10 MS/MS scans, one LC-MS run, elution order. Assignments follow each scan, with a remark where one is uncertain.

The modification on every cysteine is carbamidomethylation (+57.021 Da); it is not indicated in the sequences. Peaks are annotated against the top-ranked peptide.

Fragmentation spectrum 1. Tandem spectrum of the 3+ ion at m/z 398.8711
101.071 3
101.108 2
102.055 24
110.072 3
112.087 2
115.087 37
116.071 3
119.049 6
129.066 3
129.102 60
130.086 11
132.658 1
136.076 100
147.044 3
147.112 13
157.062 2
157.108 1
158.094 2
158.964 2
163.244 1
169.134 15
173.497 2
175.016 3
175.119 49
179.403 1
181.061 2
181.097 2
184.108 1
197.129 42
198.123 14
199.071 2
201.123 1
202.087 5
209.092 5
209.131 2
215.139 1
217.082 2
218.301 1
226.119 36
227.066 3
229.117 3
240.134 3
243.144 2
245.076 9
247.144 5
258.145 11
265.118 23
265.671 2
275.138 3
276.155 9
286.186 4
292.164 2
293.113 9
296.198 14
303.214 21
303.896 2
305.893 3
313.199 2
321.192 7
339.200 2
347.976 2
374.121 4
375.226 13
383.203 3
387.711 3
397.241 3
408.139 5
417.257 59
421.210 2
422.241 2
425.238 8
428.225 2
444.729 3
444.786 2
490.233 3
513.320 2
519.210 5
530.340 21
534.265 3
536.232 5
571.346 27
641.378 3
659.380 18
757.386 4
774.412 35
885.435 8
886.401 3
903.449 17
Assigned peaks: 129.102 is y1-H2O; 197.129 is b2-H2O; 774.412 is b7; 147.112 is y1; 130.086 is y1-NH3; 757.386 is b7-NH3; 534.265 is y4; 101.108 is immonium K; 215.139 is b2
Best candidate: TINFNAINCK
Assignment confidence: 0.15
Alternatives: HPGGERREEK, probability 0.10
More than one sequence is compatible with the scan.
Likely interfering peptide: KYEDEINKR (3+, m/z 398.88): 175.119 is y1; 292.164 is b2; 303.214 is y2; 417.257 is y3; 421.210 is b3; 530.340 is y4; 536.232 is b4; 659.380 is y5; 903.449 is y7

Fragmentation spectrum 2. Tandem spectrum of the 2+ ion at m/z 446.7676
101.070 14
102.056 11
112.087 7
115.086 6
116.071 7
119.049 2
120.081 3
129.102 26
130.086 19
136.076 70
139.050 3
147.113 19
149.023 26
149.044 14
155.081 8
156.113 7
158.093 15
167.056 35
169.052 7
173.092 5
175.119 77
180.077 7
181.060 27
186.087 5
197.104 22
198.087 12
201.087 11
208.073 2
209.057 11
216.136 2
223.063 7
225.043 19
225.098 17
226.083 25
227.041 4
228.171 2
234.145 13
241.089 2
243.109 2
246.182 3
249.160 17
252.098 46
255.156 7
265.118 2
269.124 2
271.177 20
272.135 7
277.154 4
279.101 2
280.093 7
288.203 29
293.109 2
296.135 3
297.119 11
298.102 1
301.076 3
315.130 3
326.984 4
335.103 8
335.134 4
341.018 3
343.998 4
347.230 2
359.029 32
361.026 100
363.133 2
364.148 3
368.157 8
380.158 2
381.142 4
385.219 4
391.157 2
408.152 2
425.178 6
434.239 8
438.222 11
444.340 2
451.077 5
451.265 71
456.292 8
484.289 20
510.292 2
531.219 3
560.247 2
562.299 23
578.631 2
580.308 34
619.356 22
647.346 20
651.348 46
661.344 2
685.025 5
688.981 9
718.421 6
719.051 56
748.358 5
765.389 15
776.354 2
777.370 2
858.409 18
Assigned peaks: 175.119 is y1; 451.265 is y3; 136.076 is immonium Y; 580.308 is y4; 288.203 is y2; 562.299 is y4-H2O; 271.177 is y2-NH3; 158.093 is y1-NH3; 102.056 is immonium E; 434.239 is y3-NH3; 112.087 is immonium R-NH3; 718.421 is b6
Best candidate: KALEYLR
Assignment confidence: 0.50
Alternatives: RDIVYVK, probability 0.10
More than one sequence is compatible with the scan.

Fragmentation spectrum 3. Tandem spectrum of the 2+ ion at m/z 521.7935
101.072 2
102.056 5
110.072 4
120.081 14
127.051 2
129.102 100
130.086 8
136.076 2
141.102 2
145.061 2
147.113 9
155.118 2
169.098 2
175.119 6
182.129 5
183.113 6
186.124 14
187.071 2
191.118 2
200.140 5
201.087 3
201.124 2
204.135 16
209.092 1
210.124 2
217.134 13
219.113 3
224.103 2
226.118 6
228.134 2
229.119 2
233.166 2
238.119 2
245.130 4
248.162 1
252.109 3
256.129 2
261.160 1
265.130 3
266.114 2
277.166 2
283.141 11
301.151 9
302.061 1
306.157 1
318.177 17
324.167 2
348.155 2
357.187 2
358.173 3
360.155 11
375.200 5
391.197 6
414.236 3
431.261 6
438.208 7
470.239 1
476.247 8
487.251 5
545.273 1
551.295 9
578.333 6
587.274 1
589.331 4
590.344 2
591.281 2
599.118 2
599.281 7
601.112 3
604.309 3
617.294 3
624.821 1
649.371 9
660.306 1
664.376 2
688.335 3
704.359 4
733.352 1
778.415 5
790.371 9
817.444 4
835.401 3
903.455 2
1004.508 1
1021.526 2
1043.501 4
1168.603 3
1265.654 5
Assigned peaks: -
Best candidate: none found
Seems to contain ions of: DGKPFDKEAFINGK (3+, m/z 522.60): 147.113 is y1; 204.135 is y2; 301.151 is b3; 318.177 is y3; 431.261 is y4; 545.273 is b5; 578.333 is y5; 649.371 is y6; 1021.526 is y9; 1168.603 is y10; 1265.654 is y11

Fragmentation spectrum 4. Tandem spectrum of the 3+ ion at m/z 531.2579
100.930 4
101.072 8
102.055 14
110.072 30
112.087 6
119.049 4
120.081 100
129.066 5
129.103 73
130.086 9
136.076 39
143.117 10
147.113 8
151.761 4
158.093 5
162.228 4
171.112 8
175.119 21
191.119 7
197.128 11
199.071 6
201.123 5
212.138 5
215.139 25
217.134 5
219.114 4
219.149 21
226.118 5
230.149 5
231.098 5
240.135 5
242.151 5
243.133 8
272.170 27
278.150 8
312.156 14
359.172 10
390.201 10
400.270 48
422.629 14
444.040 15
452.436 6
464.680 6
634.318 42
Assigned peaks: -
Best candidate: no reliable match

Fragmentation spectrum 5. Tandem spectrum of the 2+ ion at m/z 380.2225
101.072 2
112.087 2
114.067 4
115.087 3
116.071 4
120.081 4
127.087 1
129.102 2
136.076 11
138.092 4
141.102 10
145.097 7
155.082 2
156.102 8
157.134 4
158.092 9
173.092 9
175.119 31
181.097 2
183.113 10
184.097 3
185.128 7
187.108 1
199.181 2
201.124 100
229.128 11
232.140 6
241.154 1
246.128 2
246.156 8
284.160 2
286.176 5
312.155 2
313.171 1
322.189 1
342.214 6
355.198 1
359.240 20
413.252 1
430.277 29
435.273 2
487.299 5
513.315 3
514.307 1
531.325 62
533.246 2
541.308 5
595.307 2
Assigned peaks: 201.124 is a2; 531.325 is y5; 175.119 is y1; 430.277 is y4; 359.240 is y3; 229.128 is y2-NH3; 158.092 is y1-NH3; 173.092 is internal-TA; 246.156 is y2; 145.097 is internal-TA-CO; 185.128 is internal-AL; 342.214 is y3-NH3; 286.176 is internal-LTA; 157.134 is internal-AL-CO; 513.315 is y5-H2O; 312.155 is b3-H2O; 155.082 is internal-TA-H2O; 112.087 is immonium R-NH3; 413.252 is y4-NH3
Best candidate: DLTALAR
Assignment confidence: 0.90
Calculated monoisotopic mass: 758.4287 Da; Bond coverage: 5 of 6

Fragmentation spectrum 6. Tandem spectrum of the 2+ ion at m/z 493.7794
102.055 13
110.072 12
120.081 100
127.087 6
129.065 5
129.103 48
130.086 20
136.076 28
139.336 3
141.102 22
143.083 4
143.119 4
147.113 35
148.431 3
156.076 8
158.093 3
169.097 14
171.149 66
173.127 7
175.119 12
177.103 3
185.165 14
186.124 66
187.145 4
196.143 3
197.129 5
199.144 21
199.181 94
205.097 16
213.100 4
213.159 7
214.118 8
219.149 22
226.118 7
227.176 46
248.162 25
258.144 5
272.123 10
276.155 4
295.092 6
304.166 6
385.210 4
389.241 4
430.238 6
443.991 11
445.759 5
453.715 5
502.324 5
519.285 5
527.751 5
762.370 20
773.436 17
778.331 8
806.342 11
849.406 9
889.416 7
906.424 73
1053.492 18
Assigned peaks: 186.124 is a2; 129.103 is y1-H2O; 147.113 is y1; 130.086 is y1-NH3; 773.436 is y7; 102.055 is immonium E; 214.118 is b2; 258.144 is y2-H2O; 502.324 is y4; 389.241 is y3; 276.155 is y2
Best candidate: NVAAEILEK
Assignment confidence: 0.80
Likely interfering peptide: LIVVFGSGGERDTK (3+, m/z 493.27): 227.176 is b2; 248.162 is y2; 519.285 is y4; 762.370 is y7; 849.406 is y8; 906.424 is y9; 1053.492 is y10

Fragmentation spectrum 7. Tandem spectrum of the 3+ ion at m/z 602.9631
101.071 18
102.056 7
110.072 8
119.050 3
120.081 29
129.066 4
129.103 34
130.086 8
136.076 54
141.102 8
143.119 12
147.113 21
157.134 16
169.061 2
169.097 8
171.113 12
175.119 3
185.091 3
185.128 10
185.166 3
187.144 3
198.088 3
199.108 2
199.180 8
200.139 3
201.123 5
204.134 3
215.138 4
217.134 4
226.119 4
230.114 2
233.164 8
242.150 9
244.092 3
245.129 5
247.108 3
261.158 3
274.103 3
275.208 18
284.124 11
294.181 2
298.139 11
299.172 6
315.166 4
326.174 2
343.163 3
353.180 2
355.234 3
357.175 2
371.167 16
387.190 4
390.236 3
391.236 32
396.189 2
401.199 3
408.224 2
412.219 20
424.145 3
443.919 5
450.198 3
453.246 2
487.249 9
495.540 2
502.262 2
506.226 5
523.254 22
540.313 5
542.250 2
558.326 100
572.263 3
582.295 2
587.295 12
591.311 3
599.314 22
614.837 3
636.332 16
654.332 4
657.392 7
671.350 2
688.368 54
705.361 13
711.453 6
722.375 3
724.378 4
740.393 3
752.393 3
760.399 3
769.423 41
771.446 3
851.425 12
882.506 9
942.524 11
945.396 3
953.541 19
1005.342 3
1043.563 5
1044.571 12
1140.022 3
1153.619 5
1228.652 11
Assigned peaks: -
Best candidate: unknown
Seems to contain ions of: KQVNEIGIAIIGQTGDLVPADKK (4+, m/z 602.60): 147.113 is y1; 275.208 is y2; 390.236 is y3; 558.326 is y5; 599.314 is b5; 657.392 is y6; 769.423 is b7; 882.506 is b8; 942.524 is y9; 953.541 is b9; 1228.652 is y12

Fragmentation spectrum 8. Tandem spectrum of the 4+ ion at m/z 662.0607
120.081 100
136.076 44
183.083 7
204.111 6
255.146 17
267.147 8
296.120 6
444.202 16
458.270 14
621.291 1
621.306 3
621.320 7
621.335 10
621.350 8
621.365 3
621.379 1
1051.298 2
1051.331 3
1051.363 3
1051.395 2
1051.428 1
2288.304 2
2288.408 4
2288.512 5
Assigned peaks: -
Best candidate: no reliable match

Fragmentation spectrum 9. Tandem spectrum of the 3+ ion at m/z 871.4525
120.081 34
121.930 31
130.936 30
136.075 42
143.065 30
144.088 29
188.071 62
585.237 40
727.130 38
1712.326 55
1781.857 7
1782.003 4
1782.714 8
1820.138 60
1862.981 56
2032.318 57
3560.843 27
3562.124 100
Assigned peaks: -
Best candidate: no reliable match

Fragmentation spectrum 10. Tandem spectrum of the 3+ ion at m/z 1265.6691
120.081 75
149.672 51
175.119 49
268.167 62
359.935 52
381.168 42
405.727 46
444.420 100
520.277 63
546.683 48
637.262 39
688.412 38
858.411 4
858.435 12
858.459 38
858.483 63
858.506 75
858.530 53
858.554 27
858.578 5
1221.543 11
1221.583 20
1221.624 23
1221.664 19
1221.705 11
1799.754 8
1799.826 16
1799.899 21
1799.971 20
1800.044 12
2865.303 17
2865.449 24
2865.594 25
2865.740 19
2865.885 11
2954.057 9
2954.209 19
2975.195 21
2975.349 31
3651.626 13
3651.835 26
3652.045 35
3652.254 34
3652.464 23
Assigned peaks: -
Best candidate: unidentified

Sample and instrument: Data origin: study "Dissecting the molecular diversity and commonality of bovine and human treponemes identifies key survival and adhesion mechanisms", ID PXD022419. Sample details: material: cell pellet. Proteins were cut into peptides with trypsin. The instrument was Q Exactive.